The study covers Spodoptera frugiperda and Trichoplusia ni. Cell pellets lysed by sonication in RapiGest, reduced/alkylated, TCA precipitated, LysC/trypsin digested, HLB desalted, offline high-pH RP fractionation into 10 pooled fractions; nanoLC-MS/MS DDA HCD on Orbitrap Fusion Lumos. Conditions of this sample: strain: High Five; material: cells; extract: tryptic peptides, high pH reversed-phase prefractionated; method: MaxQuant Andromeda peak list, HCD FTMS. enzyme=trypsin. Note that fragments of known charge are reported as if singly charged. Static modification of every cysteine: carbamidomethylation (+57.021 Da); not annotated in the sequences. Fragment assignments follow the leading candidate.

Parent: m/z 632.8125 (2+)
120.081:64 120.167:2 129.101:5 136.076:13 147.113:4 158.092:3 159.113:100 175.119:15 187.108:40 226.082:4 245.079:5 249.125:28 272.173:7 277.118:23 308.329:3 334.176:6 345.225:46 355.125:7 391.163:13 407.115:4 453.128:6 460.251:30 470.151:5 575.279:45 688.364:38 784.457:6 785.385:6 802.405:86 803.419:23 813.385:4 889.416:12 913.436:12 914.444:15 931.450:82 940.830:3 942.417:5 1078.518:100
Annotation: 175.12 [y1] | 345.23 [y3] | 460.25 [y4] | 575.28 [y5] | 688.36 [y6] | 802.41 [y7] | 931.45 [y8] | 1078.52 [y9] | 187.11 [b2] | 334.18 [b3] | 158.09 [y1-NH3] | 785.39 [y7-NH3] | 913.44 [y8-H2O] | 159.11 [a2] | 249.13 [int(FE-CO)] | 277.12 [int(FE)] | 391.16 [int(FEN)] | 120.08 [imm(F)]
Best candidate: SVFENLDN[+0.9840]GLR (confidence 0.99)
Modifications: deamidation on N8
Chemical formula: C54H85N15O20
Calculated monoisotopic mass: 1263.6095 Da
Error: +0.7 ppm
Explained intensity: 85%
Backbone bonds with an ion: 8 of 10
Observed mass: 1263.610 Da
Stretches of unproven order: S1-V2, G9-L10